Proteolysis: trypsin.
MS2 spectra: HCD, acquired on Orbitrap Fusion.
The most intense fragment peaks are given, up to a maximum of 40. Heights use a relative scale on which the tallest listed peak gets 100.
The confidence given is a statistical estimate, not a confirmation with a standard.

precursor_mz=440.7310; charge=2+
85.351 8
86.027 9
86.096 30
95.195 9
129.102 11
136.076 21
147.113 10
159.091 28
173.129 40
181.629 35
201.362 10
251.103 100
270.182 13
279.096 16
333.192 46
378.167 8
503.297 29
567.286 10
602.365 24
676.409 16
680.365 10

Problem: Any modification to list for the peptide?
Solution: None to report.

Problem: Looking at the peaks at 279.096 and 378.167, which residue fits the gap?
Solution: The peaks are 99.071 apart, matching valine (V) with residue mass 99.068.

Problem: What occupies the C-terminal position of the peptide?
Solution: That is lysine (K).

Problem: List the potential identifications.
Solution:
- DYVAVWK	0.95

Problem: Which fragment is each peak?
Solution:
251.103,a2
333.192,y2
503.297,y4
159.091,Imm-W
602.365,y5
136.076,Imm-Y
279.096,b2
270.182,VAV internal
129.102,y1-H2O
147.113,y1
378.167,b3

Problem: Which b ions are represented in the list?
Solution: b2 and b3.

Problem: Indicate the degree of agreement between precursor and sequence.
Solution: Using the theoretical m/z of 440.7318, one obtains an error of -1.8 ppm.

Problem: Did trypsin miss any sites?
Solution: The peptide contains none.